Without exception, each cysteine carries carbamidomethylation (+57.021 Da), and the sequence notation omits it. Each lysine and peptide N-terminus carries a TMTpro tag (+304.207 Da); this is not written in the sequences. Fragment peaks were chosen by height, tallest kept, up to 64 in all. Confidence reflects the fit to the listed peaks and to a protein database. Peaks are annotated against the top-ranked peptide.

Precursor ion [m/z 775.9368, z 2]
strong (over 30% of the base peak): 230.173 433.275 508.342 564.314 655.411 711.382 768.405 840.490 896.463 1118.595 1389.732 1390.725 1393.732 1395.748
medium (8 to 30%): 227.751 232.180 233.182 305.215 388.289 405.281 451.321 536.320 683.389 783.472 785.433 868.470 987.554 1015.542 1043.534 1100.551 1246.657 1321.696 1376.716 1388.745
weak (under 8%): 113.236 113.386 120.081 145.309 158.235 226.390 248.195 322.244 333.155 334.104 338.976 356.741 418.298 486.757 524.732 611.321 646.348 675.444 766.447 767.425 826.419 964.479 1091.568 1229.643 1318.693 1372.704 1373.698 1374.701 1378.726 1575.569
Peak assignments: 451.321 = y1 +K | 508.342 = y2 +G | 655.411 = y3 +F | 783.472 = y4 +Q | 840.490 = y5 +G | 987.554 = y6 +F | 1118.595 = y7 +M | 433.275 = b1 +Q | 564.314 = b2 +M | 711.382 = b3 +F | 768.405 = b4 +G | 896.463 = b5 +Q | 1043.534 = b6 +F | 1100.551 = b7 +G | 766.447 = y4-NH3 | 405.281 = a1 | 536.320 = a2 | 683.389 = a3 | 868.470 = a5 | 1015.542 = a6 | 767.425 = parent-NH3²⁺ | 333.155 = int(FGQ) | 120.081 = imm(F) | 305.215 = intact tag
Top candidate: QMFGQFGK
Assignment confidence: 0.99
Modifications: only the fixed ones
Chemical formula: C59[13C]14H113N13[15N]4O17S
Matched intensity: 62%
Backbone bonds with an ion: 7 of 7
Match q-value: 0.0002
Observed mass: 1549.859 Da
Stretches of unproven order: none

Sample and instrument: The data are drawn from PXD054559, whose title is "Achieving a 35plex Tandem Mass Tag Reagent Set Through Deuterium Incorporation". Biological source: Homo sapiens. The sample: material: cells. Digestion protease: trypsin. Fragmentation method: HCD.